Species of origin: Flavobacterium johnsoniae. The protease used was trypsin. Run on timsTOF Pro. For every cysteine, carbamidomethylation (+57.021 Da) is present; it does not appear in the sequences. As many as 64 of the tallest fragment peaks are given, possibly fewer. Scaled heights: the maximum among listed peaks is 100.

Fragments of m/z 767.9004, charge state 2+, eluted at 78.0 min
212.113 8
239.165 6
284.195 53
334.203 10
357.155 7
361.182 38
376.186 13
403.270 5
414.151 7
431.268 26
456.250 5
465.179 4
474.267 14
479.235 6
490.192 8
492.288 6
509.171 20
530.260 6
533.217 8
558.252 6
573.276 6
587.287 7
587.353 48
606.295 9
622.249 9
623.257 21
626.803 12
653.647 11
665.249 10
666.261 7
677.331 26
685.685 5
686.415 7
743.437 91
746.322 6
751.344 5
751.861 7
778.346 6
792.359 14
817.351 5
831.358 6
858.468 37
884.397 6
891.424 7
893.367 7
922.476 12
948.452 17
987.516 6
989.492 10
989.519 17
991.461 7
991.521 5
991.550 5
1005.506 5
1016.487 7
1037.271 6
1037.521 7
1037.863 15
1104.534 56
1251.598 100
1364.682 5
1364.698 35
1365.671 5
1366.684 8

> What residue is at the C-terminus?
R = arginine.

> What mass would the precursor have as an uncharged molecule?
The neutral mass is 1533.786 Da, from (m/z − 1.00728) × 2.

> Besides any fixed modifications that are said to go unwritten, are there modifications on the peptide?
No modification to report.

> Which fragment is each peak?
1251.60: y11
743.44: y7
1104.53: y10
284.20: b3
587.35: y5
361.18: y3
858.47: y8
677.33: b6
431.27: b4
509.17: internal FDMD
948.45: b9
989.52: y9
792.36: b7
474.27: y4
376.19: internal IFD
686.42: y6
831.36: b8-H2O
456.25: y4-H2O
1364.68: y12
403.27: a4

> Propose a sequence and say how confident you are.
AVIFDMDGVLIDAR
Chance of being right: 99%

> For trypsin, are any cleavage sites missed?
No.

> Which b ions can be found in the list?
b3, b4, b6, b7 and b9.

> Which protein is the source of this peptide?
HAD-superfamily hydrolase, subfamily IA, variant 3 (Fjoh_0350, A5FN28), residues 5 to 18.

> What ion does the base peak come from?
It is y11 at m/z 1251.598: the last 11 residues (FDMDGVLIDAR), charge 1+.